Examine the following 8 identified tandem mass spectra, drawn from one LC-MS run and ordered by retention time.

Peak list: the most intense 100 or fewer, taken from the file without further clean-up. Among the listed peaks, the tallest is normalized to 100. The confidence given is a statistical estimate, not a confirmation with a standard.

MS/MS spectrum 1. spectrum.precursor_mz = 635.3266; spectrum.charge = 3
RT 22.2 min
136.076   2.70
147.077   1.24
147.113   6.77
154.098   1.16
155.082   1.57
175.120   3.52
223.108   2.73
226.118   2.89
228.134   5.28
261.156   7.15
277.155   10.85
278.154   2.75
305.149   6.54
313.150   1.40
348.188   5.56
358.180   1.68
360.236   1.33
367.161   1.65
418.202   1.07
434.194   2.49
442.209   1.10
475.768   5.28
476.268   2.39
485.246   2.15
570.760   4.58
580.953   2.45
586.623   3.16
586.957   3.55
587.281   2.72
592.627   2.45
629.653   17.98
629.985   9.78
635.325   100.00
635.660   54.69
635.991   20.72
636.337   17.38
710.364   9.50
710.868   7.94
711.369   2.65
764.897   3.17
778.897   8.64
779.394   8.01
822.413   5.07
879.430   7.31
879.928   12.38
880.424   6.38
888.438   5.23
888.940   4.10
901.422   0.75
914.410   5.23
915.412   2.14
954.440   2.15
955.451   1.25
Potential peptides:
1. INAARPGGGRPGWEHSNK	very likely
Taxon: Mus musculus; Neutral mass: 1902.958 Da; Stretches of unproven order: I1-N2, A3-R10, P11-E14
Ion assignments:
* 147.113 = y1
* 261.156 = y2
* 348.188 = y3
* 485.246 = y4
* 954.440 = y8
* 228.134 = b2
* 475.768 = b10^2+
* 710.364 = b14^2+
* 778.897 = b15^2+
* 822.413 = b16^2+
* 879.430 = b17^2+
* 629.653 = precursor-NH3^3+
* 635.325 = precursor^3+
* 155.082 = internal-PG
* 476.268 = b10^2+ isotope
* 629.985 = precursor-NH3^3+ isotope
* 635.660 = precursor^3+ isotope
* 635.991 = precursor^3+ 2nd isotope
* 710.868 = b14^2+ isotope
* 711.369 = b14^2+ 2nd isotope
* 779.394 = b15^2+ isotope
* 879.928 = b17^2+ isotope
* 880.424 = b17^2+ 2nd isotope
* 955.451 = y8 isotope

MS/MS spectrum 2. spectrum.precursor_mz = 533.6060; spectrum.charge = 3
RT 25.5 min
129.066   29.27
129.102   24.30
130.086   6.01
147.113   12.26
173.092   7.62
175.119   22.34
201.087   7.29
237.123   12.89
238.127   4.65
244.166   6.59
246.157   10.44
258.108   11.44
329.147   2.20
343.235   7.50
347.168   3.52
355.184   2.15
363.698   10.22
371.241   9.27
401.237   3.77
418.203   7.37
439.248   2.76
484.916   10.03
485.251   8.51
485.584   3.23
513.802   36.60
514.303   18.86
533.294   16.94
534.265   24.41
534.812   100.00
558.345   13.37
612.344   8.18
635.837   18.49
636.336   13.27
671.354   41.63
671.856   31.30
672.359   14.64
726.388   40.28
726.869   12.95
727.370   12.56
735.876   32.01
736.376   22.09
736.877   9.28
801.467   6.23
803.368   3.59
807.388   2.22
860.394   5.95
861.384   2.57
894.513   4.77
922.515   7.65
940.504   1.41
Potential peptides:
1. GAEAEDWRQGKPVR	very likely
Taxon: Mus musculus; Neutral mass: 1597.796 Da; Stretches of unproven order: G1-A2, E5-D6, W7-K11, P12-V13
Ion assignments:
* 175.119 = y1
* 371.241 = y3
* 513.802 = y8^2+
* 635.837 = y10^2+
* 671.354 = y11^2+
* 735.876 = y12^2+
* 129.066 = b2
* 258.108 = b3
* 329.147 = b4
* 726.869 = y12-H2O^2+
* 173.092 = internal-AE-CO
* 201.087 = internal-AE
* 514.303 = y8^2+ isotope
* 636.336 = y10^2+ isotope
* 671.856 = y11^2+ isotope
* 672.359 = y11^2+ 2nd isotope
* 727.370 = y12-H2O^2+ isotope
* 736.376 = y12^2+ isotope
* 736.877 = y12^2+ 2nd isotope

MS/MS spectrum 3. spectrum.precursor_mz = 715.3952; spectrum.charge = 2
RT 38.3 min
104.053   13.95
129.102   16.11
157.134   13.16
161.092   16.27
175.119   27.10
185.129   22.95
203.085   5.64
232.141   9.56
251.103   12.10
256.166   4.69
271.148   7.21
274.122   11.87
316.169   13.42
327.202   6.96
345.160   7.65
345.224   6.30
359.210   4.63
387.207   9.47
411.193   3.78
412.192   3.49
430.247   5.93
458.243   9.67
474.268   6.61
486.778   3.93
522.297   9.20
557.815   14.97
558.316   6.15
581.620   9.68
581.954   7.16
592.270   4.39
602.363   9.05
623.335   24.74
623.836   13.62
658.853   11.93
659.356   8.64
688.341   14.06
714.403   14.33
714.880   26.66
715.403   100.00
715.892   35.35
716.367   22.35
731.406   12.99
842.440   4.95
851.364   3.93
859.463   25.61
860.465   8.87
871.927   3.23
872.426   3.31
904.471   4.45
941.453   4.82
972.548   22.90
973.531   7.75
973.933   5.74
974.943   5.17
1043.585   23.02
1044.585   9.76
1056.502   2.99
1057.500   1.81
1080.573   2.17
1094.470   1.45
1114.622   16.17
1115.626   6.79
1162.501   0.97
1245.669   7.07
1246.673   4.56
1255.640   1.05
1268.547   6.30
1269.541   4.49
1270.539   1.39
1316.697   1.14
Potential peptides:
1. LAMAALQEKEAVR	near certain
Taxon: Mus musculus; Neutral mass: 1428.776 Da; Stretches of unproven order: A11-V12
Ion assignments:
* 175.119 = y1
* 345.224 = y3
* 474.268 = y4
* 602.363 = y5
* 731.406 = y6
* 859.463 = y7
* 972.548 = y8
* 486.778 = y8^2+
* 1043.585 = y9
* 522.297 = y9^2+
* 1114.622 = y10
* 557.815 = y10^2+
* 1245.669 = y11
* 623.335 = y11^2+
* 1316.697 = y12
* 658.853 = y12^2+
* 185.129 = b2
* 316.169 = b3
* 387.207 = b4
* 458.243 = b5
* 842.440 = y7-NH3
* 157.134 = a2
* 359.210 = a4
* 430.247 = a5
* 203.085 = internal-AM
* 256.166 = internal-AAL
* 274.122 = internal-AMA
* 345.160 = internal-AMAA
* 104.053 = imm. M
* 558.316 = y10^2+ isotope
* 623.836 = y11^2+ isotope
* 659.356 = y12^2+ isotope
* 860.465 = y7 isotope
* 1044.585 = y9 isotope
* 1115.626 = y10 isotope
* 1246.673 = y11 isotope

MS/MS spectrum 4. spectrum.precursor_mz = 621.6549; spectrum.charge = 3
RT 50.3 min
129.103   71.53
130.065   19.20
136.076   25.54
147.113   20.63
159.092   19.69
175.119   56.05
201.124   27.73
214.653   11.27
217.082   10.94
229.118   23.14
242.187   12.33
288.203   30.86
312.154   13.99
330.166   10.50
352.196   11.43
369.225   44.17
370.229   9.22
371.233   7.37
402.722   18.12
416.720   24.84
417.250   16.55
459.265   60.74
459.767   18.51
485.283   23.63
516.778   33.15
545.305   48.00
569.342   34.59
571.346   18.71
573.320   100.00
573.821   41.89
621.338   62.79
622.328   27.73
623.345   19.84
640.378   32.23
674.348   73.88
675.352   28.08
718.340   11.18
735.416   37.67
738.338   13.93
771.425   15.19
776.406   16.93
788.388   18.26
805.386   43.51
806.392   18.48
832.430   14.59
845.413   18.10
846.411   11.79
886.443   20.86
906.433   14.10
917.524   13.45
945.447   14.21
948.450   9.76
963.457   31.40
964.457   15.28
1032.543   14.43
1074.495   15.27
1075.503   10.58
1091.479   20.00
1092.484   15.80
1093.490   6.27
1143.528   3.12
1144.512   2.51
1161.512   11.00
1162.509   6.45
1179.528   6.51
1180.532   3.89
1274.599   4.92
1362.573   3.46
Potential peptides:
1. LKETVLSEGTMEQELR	near certain
Neutral mass: 1861.943 Da; Stretches of unproven order: L1-K2, E3-V5, S7-E8
Ion assignments:
* 175.119 = y1
* 288.203 = y2
* 417.250 = y3
* 545.305 = y4
* 674.348 = y5
* 805.386 = y6
* 906.433 = y7
* 963.457 = y8
* 1179.528 = y10
* 242.187 = b2
* 571.346 = b5
* 788.388 = b14^2+
* 945.447 = y8-H2O
* 1074.495 = y9-H2O
* 1161.512 = y10-H2O
* 1274.599 = y11-H2O
* 312.154 = internal-ETV-H2O
* 330.166 = internal-ETV
* 675.352 = y5 isotope
* 806.392 = y6 isotope
* 964.457 = y8 isotope
* 1075.503 = y9-H2O isotope
* 1162.509 = y10-H2O isotope
* 1180.532 = y10 isotope

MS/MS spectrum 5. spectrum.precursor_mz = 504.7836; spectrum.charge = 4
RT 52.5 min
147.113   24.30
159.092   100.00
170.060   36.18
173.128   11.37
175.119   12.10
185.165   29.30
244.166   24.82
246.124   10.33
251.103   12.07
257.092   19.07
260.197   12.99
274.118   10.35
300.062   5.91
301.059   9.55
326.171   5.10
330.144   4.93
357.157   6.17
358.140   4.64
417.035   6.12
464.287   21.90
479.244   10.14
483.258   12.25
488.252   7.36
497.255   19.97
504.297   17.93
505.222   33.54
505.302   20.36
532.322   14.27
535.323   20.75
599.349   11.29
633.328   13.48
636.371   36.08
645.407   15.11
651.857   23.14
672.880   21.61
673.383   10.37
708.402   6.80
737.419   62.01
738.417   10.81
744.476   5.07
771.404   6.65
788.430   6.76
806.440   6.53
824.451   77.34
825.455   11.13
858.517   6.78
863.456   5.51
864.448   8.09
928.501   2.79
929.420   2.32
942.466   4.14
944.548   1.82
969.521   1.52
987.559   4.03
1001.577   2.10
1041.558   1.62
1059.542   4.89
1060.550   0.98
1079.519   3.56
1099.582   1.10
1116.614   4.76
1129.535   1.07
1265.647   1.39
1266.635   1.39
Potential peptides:
1. AKLVEPLDYENVITQRK	very likely
Taxon: Mus musculus; Neutral mass: 2015.105 Da; Stretches of unproven order: A1-L7, D8-Y9, T14-R16
Ion assignments:
* 147.113 = y1
* 532.322 = y4
* 645.407 = y5
* 744.476 = y6
* 858.517 = y7
* 987.559 = y8
* 1265.647 = y10
* 633.328 = y10^2+
Probable co-eluting peptide: WSTTAGFLK/2 at m/z 505.77, with y2 260.197, b2 274.118, y4 464.287, y5 535.323, y6 636.371, y7 737.419, y8 824.451

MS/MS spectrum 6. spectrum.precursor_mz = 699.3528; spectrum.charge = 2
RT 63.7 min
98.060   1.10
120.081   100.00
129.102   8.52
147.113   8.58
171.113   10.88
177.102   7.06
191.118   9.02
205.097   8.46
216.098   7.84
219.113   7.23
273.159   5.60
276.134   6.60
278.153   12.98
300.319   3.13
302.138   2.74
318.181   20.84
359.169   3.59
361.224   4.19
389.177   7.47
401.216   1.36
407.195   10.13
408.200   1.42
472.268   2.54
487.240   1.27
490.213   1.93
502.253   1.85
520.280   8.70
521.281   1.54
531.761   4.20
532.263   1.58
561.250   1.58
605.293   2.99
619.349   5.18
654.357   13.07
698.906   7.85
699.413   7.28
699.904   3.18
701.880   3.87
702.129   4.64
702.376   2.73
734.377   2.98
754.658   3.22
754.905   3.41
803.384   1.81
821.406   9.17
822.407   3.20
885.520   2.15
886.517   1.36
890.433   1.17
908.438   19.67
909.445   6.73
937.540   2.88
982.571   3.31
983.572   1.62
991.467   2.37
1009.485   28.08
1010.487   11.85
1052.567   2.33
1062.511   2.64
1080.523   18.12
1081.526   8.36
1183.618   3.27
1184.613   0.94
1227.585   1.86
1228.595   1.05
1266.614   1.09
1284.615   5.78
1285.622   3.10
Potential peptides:
1. LGFATSSDVIEMK	near certain
Neutral mass: 1396.691 Da; Stretches of unproven order: none
Ion assignments:
* 147.113 = y1
* 278.153 = y2
* 407.195 = y3
* 520.280 = y4
* 619.349 = y5
* 734.377 = y6
* 821.406 = y7
* 908.438 = y8
* 1009.485 = y9
* 1080.523 = y10
* 1227.585 = y11
* 1284.615 = y12
* 171.113 = b2
* 318.181 = b3
* 129.102 = y1-H2O
* 890.433 = y8-H2O
* 991.467 = y9-H2O
* 1062.511 = y10-H2O
* 531.761 = y10-H2O^2+
* 605.293 = y11-H2O^2+
* 1266.614 = y12-H2O
* 177.102 = internal-GF-CO
* 191.118 = internal-FA-CO
* 205.097 = internal-GF
* 219.113 = internal-FA
* 276.134 = internal-GFA
* 120.081 = imm. F
* 408.200 = y3 isotope
* 521.281 = y4 isotope
* 532.263 = y10-H2O^2+ isotope
* 822.407 = y7 isotope
* 909.445 = y8 isotope
* 1010.487 = y9 isotope
* 1081.526 = y10 isotope
* 1228.595 = y11 isotope
* 1285.622 = y12 isotope

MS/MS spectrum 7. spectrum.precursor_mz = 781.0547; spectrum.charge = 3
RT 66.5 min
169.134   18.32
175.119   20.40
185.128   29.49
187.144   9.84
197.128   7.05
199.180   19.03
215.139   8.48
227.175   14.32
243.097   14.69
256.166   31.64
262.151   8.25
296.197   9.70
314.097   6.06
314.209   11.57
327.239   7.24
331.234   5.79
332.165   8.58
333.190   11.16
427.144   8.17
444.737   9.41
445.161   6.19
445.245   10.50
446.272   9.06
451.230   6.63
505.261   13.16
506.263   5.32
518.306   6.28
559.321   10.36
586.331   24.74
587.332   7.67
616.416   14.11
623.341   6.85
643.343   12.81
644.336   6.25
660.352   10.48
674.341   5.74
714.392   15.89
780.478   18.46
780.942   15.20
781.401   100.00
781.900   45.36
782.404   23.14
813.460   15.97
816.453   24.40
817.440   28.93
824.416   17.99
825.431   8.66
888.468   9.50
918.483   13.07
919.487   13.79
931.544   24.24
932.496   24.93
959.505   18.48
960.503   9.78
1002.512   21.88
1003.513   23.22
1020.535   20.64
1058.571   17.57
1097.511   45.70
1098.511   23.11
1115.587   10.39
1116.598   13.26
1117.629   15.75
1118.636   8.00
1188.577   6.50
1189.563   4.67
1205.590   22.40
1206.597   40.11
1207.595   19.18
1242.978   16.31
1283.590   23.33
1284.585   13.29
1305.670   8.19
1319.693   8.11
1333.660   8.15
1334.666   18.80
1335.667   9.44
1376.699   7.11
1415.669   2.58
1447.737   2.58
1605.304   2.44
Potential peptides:
1. TLKESITDAVWGSESNYEAIK	very likely
Taxon: Mus musculus; Neutral mass: 2340.142 Da; Stretches of unproven order: T1-L2, K3-D8, G12-E14, S15-N16, Y17-E18, A19-K21
Ion assignments:
* 331.234 = y3
* 623.341 = y5
* 824.416 = y7
* 1097.511 = y10
* 1283.590 = y11
* 215.139 = b2
* 888.468 = b8
* 444.737 = b8^2+
* 959.505 = b9
* 1058.571 = b10
* 314.209 = y3-NH3
* 197.128 = b2-H2O
* 187.144 = a2
* 960.503 = b9 isotope
* 1098.511 = y10 isotope
* 1284.585 = y11 isotope
Probable co-eluting peptide: LAAVDATMNQVLASR/2 at m/z 780.41, with y1 175.119, b2 185.128, b3 256.166, y2 262.151, y3 333.190, y4 446.272, y8 918.483, y11 1205.590

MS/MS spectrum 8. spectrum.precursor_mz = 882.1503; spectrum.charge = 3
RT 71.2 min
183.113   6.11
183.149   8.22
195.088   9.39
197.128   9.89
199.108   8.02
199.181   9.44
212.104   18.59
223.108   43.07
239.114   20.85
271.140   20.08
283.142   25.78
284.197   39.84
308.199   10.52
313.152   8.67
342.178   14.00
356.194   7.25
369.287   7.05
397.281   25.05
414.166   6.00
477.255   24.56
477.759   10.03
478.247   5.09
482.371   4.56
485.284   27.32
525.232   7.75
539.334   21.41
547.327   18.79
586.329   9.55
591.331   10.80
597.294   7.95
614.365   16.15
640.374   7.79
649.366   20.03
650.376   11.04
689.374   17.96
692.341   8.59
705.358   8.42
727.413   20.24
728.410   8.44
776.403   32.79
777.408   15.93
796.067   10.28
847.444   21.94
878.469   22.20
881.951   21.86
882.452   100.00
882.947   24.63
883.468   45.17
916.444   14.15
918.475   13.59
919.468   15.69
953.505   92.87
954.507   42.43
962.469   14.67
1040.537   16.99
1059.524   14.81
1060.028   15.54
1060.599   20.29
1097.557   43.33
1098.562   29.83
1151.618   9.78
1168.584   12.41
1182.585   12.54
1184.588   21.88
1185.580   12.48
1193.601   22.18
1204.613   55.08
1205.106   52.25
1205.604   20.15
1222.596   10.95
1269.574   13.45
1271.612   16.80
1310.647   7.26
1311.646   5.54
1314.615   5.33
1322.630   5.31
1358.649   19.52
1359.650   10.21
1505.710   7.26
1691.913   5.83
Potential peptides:
1. GILILPAHTALSVSSSGSPESTPLGPR	very likely
Taxon: Mus musculus; Neutral mass: 2643.429 Da; Stretches of unproven order: G1-L3, L5-V13, P19-E20, P23-R27
Ion assignments:
* 539.334 = y5
* 640.374 = y6
* 727.413 = y7
* 953.505 = y9
* 477.255 = y9^2+
* 1040.537 = y10
* 1097.557 = y11
* 1184.588 = y12
* 1271.612 = y13
* 1358.649 = y14
* 284.197 = b3
* 397.281 = b4
* 1059.524 = y22-NH3^2+
* 369.287 = a4
* 477.759 = y9^2+ isotope
* 728.410 = y7 isotope
* 954.507 = y9 isotope
* 1060.028 = y22-NH3^2+ isotope
* 1098.562 = y11 isotope
* 1359.650 = y14 isotope

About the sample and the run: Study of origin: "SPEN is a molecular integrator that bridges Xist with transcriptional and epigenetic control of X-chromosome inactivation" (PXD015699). Taxon: Mus musculus. Experimental condition: material: nuclear extract; extract: GFP-trap immunoprecipitate. The enzyme used for digestion was trypsin. Instrument: Q Exactive HF-X; fragmentation: HCD.